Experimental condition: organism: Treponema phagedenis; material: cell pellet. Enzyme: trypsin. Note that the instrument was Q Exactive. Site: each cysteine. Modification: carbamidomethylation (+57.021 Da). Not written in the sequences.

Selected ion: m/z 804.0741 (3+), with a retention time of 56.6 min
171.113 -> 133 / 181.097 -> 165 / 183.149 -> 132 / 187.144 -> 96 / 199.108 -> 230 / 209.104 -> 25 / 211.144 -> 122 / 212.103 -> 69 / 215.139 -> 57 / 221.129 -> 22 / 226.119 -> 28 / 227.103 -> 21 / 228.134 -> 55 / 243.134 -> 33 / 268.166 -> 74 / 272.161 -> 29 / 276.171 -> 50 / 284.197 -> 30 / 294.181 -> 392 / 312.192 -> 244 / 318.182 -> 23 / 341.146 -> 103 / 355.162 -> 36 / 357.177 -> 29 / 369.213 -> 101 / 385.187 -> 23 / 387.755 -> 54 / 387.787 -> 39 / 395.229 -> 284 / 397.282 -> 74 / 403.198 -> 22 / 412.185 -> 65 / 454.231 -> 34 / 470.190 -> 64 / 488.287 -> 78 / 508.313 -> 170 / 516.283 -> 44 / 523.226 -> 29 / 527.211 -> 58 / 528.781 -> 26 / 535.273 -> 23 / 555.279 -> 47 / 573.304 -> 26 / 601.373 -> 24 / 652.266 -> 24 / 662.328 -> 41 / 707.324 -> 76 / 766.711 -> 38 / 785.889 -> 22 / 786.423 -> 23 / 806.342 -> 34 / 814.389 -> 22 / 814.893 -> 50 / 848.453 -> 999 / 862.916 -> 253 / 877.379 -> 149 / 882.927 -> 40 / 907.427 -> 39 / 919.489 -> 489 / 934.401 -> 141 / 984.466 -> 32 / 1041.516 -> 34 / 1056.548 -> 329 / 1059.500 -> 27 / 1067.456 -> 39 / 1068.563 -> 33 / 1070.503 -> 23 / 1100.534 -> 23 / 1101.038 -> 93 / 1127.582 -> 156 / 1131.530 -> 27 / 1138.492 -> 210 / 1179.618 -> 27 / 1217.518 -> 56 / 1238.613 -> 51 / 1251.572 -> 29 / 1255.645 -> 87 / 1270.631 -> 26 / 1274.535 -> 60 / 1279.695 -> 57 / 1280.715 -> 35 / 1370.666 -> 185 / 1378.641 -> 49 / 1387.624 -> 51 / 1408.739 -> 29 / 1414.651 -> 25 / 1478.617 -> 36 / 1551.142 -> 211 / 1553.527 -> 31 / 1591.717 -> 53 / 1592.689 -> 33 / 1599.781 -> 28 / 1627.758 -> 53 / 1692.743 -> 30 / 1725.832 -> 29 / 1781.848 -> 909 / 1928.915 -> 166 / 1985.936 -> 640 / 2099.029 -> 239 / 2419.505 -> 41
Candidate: IPTIGFGPGAEDQAHAPNEITFK
Assignment confidence: very high
Modifications: none; Molecular formula: C109H164N28O34; Monoisotopic mass: 2409.1965 Da; Mass error: +1.7 ppm; Matched intensity: 74%; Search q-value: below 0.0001; Protein match: Putative peptidase (ygeY, A0A0B7GUD4); Position in protein: 398-420; Precursor neutral mass: 2409.200 Da; Order taken from the database: I1-P2, G9-E11, P17-E19, F22-K23
Assignments: 294.181 is y2+, 395.229 is y3+, 508.313 is y4+, 848.453 is y7+, 919.489 is y8+, 1056.548 is y9+, 528.781 is y9++, 1127.582 is y10+, 1255.645 is y11+, 1370.666 is y12+, 1627.758 is y15+, 814.389 is y15++, 862.916 is y16++, 1781.848 is y17+, 1928.915 is y18+, 1985.936 is y19+, 2099.029 is y20+, 1100.534 is y21++, 211.144 is b2+, 312.192 is b3+, 276.171 is y2-H2O+, 1238.613 is y11-NH3+, 984.466 is y19-H2O++, 183.149 is a2+, 284.197 is a3+, 171.113 is int(IG), 181.097 is int(PT-H2O), 187.144 is int(TI-CO), 199.108 is int(PT), 209.104 is int(AH), 212.103 is int(PN), 215.139 is int(TI), 226.119 is int(PGA), 243.134 is int(EI), 272.161 is int(TIG), 318.182 is int(IGF), 341.146 is int(PNE), 355.162 is int(PGAE), 357.177 is int(NEI), 369.213 is int(PTIG), 412.185 is int(APNE), 454.231 is int(PNEI), 470.190 is int(PGAED), 516.283 is int(PTIGF), 555.279 is int(PNEIT), 573.304 is int(PTIGFG)